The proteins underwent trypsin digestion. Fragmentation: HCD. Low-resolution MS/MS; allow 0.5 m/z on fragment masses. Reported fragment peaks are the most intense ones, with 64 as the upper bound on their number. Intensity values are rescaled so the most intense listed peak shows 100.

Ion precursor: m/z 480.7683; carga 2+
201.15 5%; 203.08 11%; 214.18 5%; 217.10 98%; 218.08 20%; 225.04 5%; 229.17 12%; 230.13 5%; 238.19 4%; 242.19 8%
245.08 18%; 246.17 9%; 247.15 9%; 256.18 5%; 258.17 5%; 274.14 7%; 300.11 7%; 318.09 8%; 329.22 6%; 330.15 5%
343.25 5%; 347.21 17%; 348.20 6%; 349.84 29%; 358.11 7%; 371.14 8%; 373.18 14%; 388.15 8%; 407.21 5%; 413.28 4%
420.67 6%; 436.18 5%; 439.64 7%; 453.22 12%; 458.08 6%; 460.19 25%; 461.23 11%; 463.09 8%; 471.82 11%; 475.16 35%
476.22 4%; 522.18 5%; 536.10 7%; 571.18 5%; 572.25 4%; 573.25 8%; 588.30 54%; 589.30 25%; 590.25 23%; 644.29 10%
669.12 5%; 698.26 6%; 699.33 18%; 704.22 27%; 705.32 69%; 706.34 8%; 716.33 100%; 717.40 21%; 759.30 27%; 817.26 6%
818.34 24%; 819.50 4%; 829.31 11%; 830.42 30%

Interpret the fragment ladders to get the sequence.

With a charge of 2+, the precursor at m/z 480.7683 amounts to 959.522 Da as a neutral molecule.

y ions read from the C-terminal end; the starting point is water plus a proton (19.018):
y2 274.14: +255.12 = perhaps R + V (order unknown)
y3 388.15: +114.01 = N
y4 475.16: +87.01 = S
y5 588.30: +113.14 = L/I
y6 716.33: +128.03 = K/Q
y7 829.31: +112.98 = L/I
What is left from the last y ion to MH+: 131.22 = M

b ions read from the N-terminal end; the starting point is a proton (1.007):
b2 245.08: +244.07 = perhaps D + E, or F + P, or L/I + M, or M(+15.99) + P (order unknown)
b3 373.18: +128.10 = K/Q
b5 573.25: +200.07 = perhaps A + E, or L/I + S, or T + V (order unknown)
Remainder from the last b ion to MH+ minus water: 369.27 = a stretch that the mass alone does not identify

Result: ML(K/Q)LSN[255.12], incomplete where a mass is shown. Mass does not tell L from I, so L stands for either.

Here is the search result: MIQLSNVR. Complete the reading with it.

- VR: calculated 255.170, observed 255.12
Whole peptide: calculated 959.522 Da, measured 959.522.

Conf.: confident, 99%
Marked peaks:
m/z 217.10: a2
m/z 245.08: b2
m/z 256.18: y2-H2O
m/z 274.14: y2
m/z 349.84: y6-H2O 2+
m/z 371.14: y3-NH3
m/z 373.18: b3
m/z 388.15: y3
m/z 471.82: p-H2O 2+
m/z 475.16: y4
m/z 476.22: y4 iso1
m/z 573.25: b5
m/z 588.30: y5
m/z 589.30: y5 iso1
m/z 698.26: y6-H2O
m/z 699.33: y6-NH3
m/z 716.33: y6
m/z 717.40: y6 iso1
m/z 829.31: y7